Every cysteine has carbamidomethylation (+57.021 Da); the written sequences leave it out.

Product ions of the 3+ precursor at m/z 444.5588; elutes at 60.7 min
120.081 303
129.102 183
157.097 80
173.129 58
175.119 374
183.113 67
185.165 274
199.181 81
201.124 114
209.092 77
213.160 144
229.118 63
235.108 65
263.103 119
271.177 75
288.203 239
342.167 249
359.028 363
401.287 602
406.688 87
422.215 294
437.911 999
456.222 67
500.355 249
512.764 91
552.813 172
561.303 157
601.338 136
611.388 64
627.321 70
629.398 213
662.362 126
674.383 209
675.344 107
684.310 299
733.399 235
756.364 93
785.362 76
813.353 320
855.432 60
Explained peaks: {"175.119": "y1", "288.203": "y2", "627.321": "y5", "756.364": "y6", "855.432": "y7", "229.118": "b2", "271.177": "y2-17", "201.124": "a2", "120.081": "immonium F"}
Peptide candidates:
  LDFTVEHDSLR [high, 99%]
Molecular formula: C58H90N16O20
Calculated monoisotopic mass: 1330.6517 Da
Precursor mass error: +2.1 ppm
Matched intensity: 18%
Source protein: BOS complex subunit NOMO1 (Nomo1, Q6GQT9)
Protein positions: 301-311
Organism: Mus musculus
Residues the ladder does not order: L1-D2, F3-T4, H7-S9

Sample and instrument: The specimen is from Mus musculus. Experimental condition: strain: Min6; material: pancreatic beta cell line cells; treatment: anti-Flag pull-down; extract: Flag immunoprecipitation eluate. Proteolytic enzyme: trypsin. Mass spectrometer Orbitrap Fusion Lumos, fragmentation HCD.